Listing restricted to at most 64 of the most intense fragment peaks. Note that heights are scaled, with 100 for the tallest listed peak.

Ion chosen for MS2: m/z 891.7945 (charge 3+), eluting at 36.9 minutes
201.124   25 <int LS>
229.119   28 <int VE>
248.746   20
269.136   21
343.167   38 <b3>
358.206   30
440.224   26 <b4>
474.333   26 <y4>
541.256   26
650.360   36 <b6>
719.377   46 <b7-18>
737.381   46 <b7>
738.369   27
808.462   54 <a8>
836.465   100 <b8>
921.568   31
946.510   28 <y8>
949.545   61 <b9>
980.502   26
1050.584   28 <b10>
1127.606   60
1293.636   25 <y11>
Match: RGEPPLSVLTQDSM[+15.9949]TVEDVETLIK
Probability: 90%
Mods: oxidation on M14 | Chemical formula: C114H193N29O42S | Precursor error: +1.4 ppm | Source protein: H(+)/Cl(-) exchange transporter 4 (Clcn4, Q61418) | Residues: 591-614 | Observed mass: 2672.362 Da | Order not shown by the fragments: R1-E3, P5-L6, Q11-S13, M14-V16, E17-E20, T21-K24

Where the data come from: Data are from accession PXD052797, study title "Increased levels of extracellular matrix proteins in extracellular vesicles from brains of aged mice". The sample originates from Mus musculus. Cleaved with trypsin. Acquisition instrument: Q Exactive HF.